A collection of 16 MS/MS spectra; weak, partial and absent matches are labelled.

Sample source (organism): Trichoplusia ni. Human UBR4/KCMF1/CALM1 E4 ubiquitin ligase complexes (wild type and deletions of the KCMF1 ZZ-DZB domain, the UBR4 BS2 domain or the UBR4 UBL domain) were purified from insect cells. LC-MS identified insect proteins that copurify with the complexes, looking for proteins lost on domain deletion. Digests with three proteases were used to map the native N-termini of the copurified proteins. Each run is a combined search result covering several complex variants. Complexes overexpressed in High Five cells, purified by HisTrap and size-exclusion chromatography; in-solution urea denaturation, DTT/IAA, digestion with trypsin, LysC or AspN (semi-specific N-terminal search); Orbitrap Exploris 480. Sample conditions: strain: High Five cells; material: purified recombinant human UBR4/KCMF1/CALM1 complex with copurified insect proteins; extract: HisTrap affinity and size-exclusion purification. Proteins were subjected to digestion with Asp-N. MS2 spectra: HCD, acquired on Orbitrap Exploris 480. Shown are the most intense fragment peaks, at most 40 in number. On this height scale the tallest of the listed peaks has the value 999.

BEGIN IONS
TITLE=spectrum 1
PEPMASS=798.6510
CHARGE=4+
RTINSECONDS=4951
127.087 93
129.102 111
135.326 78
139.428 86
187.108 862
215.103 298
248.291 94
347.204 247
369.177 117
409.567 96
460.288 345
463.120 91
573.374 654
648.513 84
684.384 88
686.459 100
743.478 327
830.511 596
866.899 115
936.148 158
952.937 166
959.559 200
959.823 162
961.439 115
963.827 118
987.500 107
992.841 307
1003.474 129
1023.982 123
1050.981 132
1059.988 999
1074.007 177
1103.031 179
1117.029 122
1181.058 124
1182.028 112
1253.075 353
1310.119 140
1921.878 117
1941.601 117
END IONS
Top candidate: DVTASN(deam)GC(cam)QFRVRPSSPSGNLESGIILTRA picked at isotope +1 (leaning, 70%) or DVTASNGC(cam)QFRVRPSSPSGN(deam)LESGIILTRA picked at isotope +1 (doubtful, 15%)
Peak identities (first sequence): 187.108 a2, 215.103 b2, 347.204 y3, 369.177 b4-18, 460.288 y4, 573.374 y5, 686.459 y6, 743.478 y7, 830.511 y8, 959.559 y9, 992.841 y28^3, 1050.981 b20-18^2, 1059.988 b20^2, 1181.058 b22^2, 1253.075 b24^2

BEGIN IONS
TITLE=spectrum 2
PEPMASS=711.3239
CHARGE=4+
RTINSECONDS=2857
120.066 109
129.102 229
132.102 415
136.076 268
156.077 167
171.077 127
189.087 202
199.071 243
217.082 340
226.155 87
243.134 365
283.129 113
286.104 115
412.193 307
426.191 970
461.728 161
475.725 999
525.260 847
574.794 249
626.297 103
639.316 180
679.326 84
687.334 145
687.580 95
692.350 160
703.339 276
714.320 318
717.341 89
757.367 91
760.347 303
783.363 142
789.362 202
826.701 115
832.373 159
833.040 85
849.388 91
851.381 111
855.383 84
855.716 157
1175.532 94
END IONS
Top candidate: DRGQEQHVVVEN(deam)GTERAEGGESESEL (leaning, 70%)
Peak identities: 132.102 y1, 156.077 b3-18^2, 189.087 internal ES-28, 199.071 internal ES-18, 217.082 internal ES, 243.134 y2-18, 426.191 b7^2, 475.725 b8^2, 525.260 b9^2, 574.794 b10^2, 639.316 b11^2, 679.326 b18^3, 714.320 b6, 717.341 b20^3, 760.347 b21^3, 789.362 b22^3, 832.373 b23^3, 851.381 b7

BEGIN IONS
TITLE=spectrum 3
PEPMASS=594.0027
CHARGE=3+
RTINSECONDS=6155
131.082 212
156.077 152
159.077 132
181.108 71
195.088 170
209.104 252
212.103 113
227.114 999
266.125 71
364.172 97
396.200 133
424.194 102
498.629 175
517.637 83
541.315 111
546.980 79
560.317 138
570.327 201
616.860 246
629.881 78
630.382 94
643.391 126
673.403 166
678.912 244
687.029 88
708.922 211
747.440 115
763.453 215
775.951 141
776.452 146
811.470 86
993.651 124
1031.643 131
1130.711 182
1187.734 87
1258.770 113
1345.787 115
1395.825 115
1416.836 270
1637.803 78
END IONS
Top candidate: ASAGHVDIVRLLIAHHA (confident, 99%)
Mods: none; Bonds covered: 10 of 16; Residues whose order the peaks leave open: V6-L11, H16-A17
Peak identities: 131.082 a2, 159.077 b2, 195.088 internal GH, 209.104 y2-18, 212.103 b3-18, 227.114 y2, 266.125 internal AGH, 364.172 y3, 396.200 a5, 424.194 b5, 517.637 y14^3, 541.315 y15^3, 560.317 b11^2, 570.327 y16^3, 616.860 b12^2, 673.403 b13^2, 678.912 y12^2, 708.922 b14^2, 747.440 y13^2, 775.951 y14^2, 776.452 y14^2 iso1, 811.470 y15^2, 1345.787 b13, 1416.836 b14

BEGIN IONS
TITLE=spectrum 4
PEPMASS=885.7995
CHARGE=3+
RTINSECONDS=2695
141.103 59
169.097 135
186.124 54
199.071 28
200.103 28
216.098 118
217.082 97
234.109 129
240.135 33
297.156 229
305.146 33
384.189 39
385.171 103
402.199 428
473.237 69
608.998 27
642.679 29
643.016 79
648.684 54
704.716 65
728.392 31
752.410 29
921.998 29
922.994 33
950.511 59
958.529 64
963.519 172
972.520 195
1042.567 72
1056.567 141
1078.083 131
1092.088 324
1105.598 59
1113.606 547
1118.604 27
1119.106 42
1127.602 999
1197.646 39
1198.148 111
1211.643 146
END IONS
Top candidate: MGTLKKDRIREEAAATATPAAAPAQS (fairly confident, 90%)
Mods: none; Bonds covered: 7 of 25; Residues whose order the peaks leave open: M1-A17, P19-A20, Q25-S26
Peak identities: 141.103 internal PA-28, 169.097 internal PA, 200.103 internal AQ, 216.098 y2-18, 217.082 y2-17, 234.109 y2, 240.135 internal PAA, 297.156 internal PAQ, 305.146 y3, 384.189 y4-18, 385.171 y4-17, 402.199 y4, 473.237 y5, 921.998 b17^2, 963.519 b18-18^2, 972.520 b18^2, 1056.567 b20^2, 1092.088 b21^2, 1118.604 b22-18^2, 1119.106 b22-18^2 iso1, 1127.602 b22^2, 1211.643 b24^2

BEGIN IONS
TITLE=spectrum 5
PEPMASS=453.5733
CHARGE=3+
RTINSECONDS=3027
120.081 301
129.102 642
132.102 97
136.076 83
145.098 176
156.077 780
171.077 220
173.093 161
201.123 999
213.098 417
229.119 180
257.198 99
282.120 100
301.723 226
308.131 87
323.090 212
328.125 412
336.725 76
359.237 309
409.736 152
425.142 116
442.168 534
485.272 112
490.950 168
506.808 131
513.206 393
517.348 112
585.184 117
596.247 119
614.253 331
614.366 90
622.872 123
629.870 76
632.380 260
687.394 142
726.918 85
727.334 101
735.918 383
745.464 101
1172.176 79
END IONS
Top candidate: DLKKFITANN(deam)GH (confident, 98%)
Mods: deamidation on N10; Bonds covered: 8 of 11; Residues whose order the peaks leave open: D1-L2, K3-F5
Peak identities: 120.081 imm F, 145.098 internal TA-28, 156.077 y1, 173.093 internal TA, 201.123 a2, 213.098 y2, 229.119 b2, 257.198 internal KK, 328.125 y3, 425.142 y4-17, 442.168 y4, 513.206 y5, 517.348 internal LKKF, 596.247 y6-18, 614.253 y6, 614.366 b5-18, 632.380 b5, 727.334 y7, 745.464 b6

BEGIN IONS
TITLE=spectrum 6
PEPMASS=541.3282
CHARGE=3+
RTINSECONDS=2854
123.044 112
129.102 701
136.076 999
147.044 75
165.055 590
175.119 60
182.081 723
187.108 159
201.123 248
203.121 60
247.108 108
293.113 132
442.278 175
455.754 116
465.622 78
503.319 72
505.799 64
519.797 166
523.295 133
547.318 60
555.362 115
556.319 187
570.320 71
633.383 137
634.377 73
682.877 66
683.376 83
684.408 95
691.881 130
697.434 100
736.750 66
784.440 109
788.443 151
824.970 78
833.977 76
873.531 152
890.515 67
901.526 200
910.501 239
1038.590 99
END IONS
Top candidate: DIKKVKPEEIAVPR (confident, 99%)
Mods: none; Bonds covered: 8 of 13; Residues whose order the peaks leave open: D1-I2, K4-V5, P7-E8, A11-P13
Peak identities: 175.119 y1, 201.123 a2, 442.278 y4, 455.754 y8^2, 519.797 y9^2, 555.362 y5, 633.383 y11^2, 684.408 y6, 697.434 y12^2, 910.501 y8, 1038.590 y9

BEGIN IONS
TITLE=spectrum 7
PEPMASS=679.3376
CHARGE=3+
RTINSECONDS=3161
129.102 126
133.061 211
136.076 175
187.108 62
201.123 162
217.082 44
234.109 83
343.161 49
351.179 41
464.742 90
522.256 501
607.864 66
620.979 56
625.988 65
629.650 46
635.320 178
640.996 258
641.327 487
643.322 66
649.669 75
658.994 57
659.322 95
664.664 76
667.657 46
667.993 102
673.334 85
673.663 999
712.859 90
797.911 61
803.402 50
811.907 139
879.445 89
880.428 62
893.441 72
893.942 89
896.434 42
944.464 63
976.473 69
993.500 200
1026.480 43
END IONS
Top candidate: DIC(cam)RRNLDIERPTYTN (fairly confident, 90%)
Mods: carbamidomethylation on C3; Bonds covered: 7 of 15; Residues whose order the peaks leave open: I2-R5, N6-L7, I9-E10, R11-Y14
Peak identities: 133.061 y1, 136.076 imm Y, 201.123 a2, 217.082 y2-17, 234.109 y2, 343.161 internal NLD, 351.179 b5^2, 464.742 b7^2, 522.256 b8^2, 640.996 y15^3, 641.327 y15^3 iso1, 643.322 b10^2, 659.322 y11-18^2, 673.334 parent-18^3, 673.663 parent-17^3, 712.859 b11-17^2, 811.907 b13-17^2, 893.441 b14-17^2, 893.942 b14-17^2 iso1, 976.473 y8-17, 993.500 y8, 1026.480 b8-17

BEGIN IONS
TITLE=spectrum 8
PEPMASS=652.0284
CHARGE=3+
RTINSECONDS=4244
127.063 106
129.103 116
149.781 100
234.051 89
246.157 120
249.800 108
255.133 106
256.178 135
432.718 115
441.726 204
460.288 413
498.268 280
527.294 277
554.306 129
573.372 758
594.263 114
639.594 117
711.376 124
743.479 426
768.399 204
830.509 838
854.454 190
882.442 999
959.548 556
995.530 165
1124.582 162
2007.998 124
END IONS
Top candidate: VRPSSPSGNLESGIILTRA (confident, 99%)
Mods: none; Bonds covered: 11 of 18; Residues whose order the peaks leave open: V1-R2, P3-S5, P6-S7, G13-I14, L16-T17, R18-A19
Peak identities: 246.157 y2, 256.178 b2, 432.718 b9-18^2, 441.726 b9^2, 460.288 y4, 498.268 b10^2, 527.294 b5, 573.372 y5, 711.376 b7, 743.479 y7, 768.399 b8, 830.509 y8, 854.454 a9, 882.442 b9, 959.548 y9, 995.530 b10, 1124.582 b11

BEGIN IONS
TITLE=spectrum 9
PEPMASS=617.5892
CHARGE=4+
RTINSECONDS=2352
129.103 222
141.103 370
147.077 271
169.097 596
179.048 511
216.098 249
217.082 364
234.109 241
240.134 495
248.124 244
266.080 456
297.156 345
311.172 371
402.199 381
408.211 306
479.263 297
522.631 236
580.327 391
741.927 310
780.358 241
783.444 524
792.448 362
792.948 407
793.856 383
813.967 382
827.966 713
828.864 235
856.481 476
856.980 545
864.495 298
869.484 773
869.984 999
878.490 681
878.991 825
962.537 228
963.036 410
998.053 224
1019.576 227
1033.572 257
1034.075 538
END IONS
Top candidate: TLKKDRIREEAAATATPAAAPAQS (fairly confident, 90%)
Mods: none; Bonds covered: 8 of 23; Residues whose order the peaks leave open: T1-A13, P17-A18, P21-A22, Q23-S24
Peak identities: 216.098 y2-18, 217.082 y2-17, 234.109 y2, 240.134 internal PAA, 297.156 internal PAQ, 311.172 internal PAAA, 402.199 y4, 479.263 internal PAAAPA, 741.927 b13^2, 783.444 b14-18^2, 792.448 b14^2, 792.948 b14^2 iso1, 827.966 b15^2, 869.484 b16-18^2, 869.984 b16-17^2, 878.490 b16^2, 878.991 b16^2 iso1, 962.537 b18^2, 963.036 b18^2 iso1, 998.053 b19^2, 1033.572 b20^2, 1034.075 b20^2 iso1

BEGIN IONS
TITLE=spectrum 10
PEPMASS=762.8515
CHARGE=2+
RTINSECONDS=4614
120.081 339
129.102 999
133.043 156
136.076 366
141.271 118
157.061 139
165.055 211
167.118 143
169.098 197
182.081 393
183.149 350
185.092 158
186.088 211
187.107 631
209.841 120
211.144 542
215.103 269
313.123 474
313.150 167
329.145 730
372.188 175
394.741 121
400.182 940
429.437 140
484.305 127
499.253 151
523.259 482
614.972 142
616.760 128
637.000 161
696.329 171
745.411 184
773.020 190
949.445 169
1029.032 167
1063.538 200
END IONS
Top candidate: DVNAVSGSGNTPLMY (confident, 99%)
Mods: none; Bonds covered: 7 of 14; Residues whose order the peaks leave open: D1-V2, S6-T11, P12-L13
Peak identities: 136.076 imm Y, 182.081 y1, 183.149 internal PL-28, 186.088 internal NA, 187.107 a2, 211.144 internal PL, 215.103 b2, 313.123 y2, 313.150 internal NTP, 329.145 b3, 372.188 a4, 400.182 b4, 499.253 b5, 523.259 y4

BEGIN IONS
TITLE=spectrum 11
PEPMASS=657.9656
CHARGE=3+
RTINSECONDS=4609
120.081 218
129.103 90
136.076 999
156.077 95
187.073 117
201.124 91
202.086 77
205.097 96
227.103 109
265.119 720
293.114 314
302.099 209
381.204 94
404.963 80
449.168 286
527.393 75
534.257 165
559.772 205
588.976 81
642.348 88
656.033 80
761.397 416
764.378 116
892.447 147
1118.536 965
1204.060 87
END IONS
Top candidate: YEFGEDIPEMPERKMT (fairly confident, 90%)
Mods: none; Bonds covered: 4 of 15; Residues whose order the peaks leave open: Y1-E2, F3-I7, P8-E9, P11-T16
Peak identities: 120.081 imm F, 136.076 imm Y, 187.073 internal GE, 205.097 internal FG, 227.103 internal PE, 265.119 a2, 293.114 b2, 302.099 internal GED, 381.204 y6^2, 449.168 internal FGED, 559.772 y9^2, 761.397 y6, 892.447 y7, 1118.536 y9

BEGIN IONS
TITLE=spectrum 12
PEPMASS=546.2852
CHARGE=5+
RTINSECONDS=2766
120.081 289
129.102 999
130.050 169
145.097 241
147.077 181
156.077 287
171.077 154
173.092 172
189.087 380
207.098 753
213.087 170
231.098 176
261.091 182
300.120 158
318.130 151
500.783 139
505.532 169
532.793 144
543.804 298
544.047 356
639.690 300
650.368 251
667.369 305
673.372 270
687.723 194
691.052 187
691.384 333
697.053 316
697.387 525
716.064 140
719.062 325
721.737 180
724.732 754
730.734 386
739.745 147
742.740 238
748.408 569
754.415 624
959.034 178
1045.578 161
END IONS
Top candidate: AKGRLAALGKDKGKYTEETATAMETS (tentative, 60%)
Peak identities: 120.081 b3-18^2, 189.087 y2-18, 207.098 y2, 318.130 y3-18, 639.690 b18^3, 673.372 b19^3, 697.053 b20^3, 697.387 b20^3 iso1, 730.734 b21^3, 754.415 b22^3, 959.034 b18^2

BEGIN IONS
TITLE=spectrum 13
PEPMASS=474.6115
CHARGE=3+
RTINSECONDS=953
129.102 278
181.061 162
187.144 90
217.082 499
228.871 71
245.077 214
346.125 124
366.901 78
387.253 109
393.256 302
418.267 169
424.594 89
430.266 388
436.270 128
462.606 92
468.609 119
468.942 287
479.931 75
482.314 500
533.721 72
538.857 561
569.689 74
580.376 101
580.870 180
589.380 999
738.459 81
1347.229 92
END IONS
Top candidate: DETLKKKRTFR (fairly confident, 90%)
Mods: none; Bonds covered: 5 of 10; Residues whose order the peaks leave open: K6-R11
Peak identities: 217.082 a2, 245.077 b2, 346.125 b3, 393.256 y9^3, 418.267 y6^2, 436.270 y10^3, 468.609 parent-18^3, 468.942 parent-17^3, 482.314 y7^2, 538.857 y8^2, 580.376 y9-18^2, 580.870 y9-17^2, 589.380 y9^2

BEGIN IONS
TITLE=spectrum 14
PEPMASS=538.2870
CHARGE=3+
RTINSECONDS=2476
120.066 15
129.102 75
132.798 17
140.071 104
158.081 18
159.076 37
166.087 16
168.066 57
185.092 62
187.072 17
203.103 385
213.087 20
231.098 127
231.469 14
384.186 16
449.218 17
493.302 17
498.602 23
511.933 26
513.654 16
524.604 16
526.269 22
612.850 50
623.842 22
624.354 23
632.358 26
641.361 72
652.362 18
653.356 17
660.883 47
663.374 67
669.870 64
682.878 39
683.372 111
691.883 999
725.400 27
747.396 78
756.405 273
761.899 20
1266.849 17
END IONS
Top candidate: TEGTATIRTRKFMT (fairly confident, 90%)
Mods: none; Bonds covered: 6 of 13; Residues whose order the peaks leave open: A5-R10, K11-M13
Peak identities: 120.066 y1, 159.076 internal GT, 187.072 internal EG, 203.103 a2, 213.087 b2-18, 231.098 b2, 526.269 y4, 612.850 y10^2, 663.374 y11^2, 682.878 y12-18^2, 683.372 y12-17^2, 691.883 y12^2, 747.396 b13^2, 756.405 y13^2

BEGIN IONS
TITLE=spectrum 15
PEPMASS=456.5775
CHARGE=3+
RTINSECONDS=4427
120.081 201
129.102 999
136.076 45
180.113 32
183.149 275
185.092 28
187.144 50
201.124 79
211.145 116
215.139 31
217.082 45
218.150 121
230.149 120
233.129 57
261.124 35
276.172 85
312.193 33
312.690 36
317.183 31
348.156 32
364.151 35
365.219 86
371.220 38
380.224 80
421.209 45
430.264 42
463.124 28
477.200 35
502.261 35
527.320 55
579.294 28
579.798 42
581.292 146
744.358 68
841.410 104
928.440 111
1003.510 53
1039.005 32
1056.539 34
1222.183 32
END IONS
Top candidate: PLTKSPYSEFKA (confident, 99%)
Mods: none; Bonds covered: 8 of 11; Residues whose order the peaks leave open: P1-L2, S8-E9, K11-A12
Peak identities: 120.081 imm F, 136.076 imm Y, 183.149 a2, 185.092 internal SP, 187.144 internal LT-28, 201.124 y2-17, 211.145 b2, 215.139 internal LT, 217.082 internal SE, 218.150 y2, 230.149 internal TK, 233.129 internal PY-28, 261.124 internal PY, 276.172 internal FK, 312.193 b3, 312.690 b6^2, 317.183 internal TKS, 348.156 internal SPY, 364.151 internal SEF, 365.219 y3, 421.209 y7^2, 430.264 internal LTKS, 477.200 internal PYSE, 502.261 b9^2, 527.320 b5, 579.294 y10^2, 581.292 y5, 744.358 y6, 841.410 y7, 928.440 y8, 1003.510 b9, 1056.539 y9

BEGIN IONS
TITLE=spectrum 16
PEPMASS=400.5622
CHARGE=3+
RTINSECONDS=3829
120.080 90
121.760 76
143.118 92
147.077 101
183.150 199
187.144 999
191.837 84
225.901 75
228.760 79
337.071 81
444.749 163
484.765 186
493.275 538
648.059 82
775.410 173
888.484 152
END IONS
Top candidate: TLPLQRKDTQ (fairly confident, 90%)
Mods: none; Bonds covered: 4 of 9; Residues whose order the peaks leave open: T1-L2, Q5-T9
Peak identities: 147.077 y1, 187.144 a2, 444.749 y7^2, 484.765 y8-17^2, 493.275 y8^2, 775.410 y6, 888.484 y7